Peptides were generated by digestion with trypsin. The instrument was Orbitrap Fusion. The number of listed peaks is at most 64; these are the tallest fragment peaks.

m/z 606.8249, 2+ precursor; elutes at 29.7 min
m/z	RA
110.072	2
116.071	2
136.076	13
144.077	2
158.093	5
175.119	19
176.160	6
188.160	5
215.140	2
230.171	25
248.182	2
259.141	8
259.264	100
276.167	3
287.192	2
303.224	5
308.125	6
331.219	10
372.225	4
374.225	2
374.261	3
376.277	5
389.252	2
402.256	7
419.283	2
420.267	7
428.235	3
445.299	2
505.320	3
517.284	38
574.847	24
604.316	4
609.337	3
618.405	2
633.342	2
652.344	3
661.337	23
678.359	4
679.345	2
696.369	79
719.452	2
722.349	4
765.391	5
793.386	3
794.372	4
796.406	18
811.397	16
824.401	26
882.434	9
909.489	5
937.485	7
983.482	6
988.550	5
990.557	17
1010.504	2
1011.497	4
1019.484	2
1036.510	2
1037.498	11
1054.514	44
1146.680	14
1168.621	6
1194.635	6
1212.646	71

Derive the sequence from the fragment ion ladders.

The precursor ion at m/z 606.8249 carries charge 2+, so its neutral mass is 1211.635 Da.

Stepping through the y ions from the C-terminus, beginning from water plus a proton (19.018):
y1 175.119: +156.101 = R
y2 276.167: +101.048 = T
y3 389.252: +113.085 = L/I
y5 609.337: +220.085 = a gap consistent with G + Y
y6 696.369: +87.032 = S
y7 811.397: +115.028 = D
y8 882.434: +71.037 = A
Subtracting the last y ion from MH+: 330.21 = T with the terminal +229.16

The b series goes from the N-terminus, and its starting value is a proton (1.007):
b1 331.219: +330.212 = T with the terminal +229.16
b2 402.256: +71.037 = A
b3 517.284: +115.028 = D
b4 604.316: +87.032 = S
b5 661.337: +57.021 = G
b6 824.401: +163.064 = Y
b7 937.485: +113.084 = L/I
What remains between the final b ion and the whole peptide (MH+, less water)? 257.15 = a gap consistent with R + T

Calculated mass 1211.635 Da; matched peptide (+229.16)-TADSGYLTR. The mass differences alone cannot distinguish L from I.

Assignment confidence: 0.99
Interpreted peaks: 175.119 is y1+ | 276.167 is y2+ | 389.252 is y3+ | 609.337 is y5+ | 696.369 is y6+ | 811.397 is y7+ | 882.434 is y8+ | 331.219 is b1+ | 402.256 is b2+ | 517.284 is b3+ | 604.316 is b4+ | 661.337 is b5+ | 824.401 is b6+ | 937.485 is b7+ | 158.093 is y1-NH3+ | 259.141 is y2-NH3+ | 372.225 is y3-NH3+ | 678.359 is y6-H2O+ | 679.345 is y6-NH3+ | 793.386 is y7-H2O+ | 794.372 is y7-NH3+ | 303.224 is a1+ | 374.261 is a2+ | 633.342 is a5+ | 796.406 is a6+ | 909.489 is a7+ | 1212.646 is parent+ | 215.140 is LT internal | 308.125 is SGY internal | 136.076 is immonium Y | 230.171 is whole tag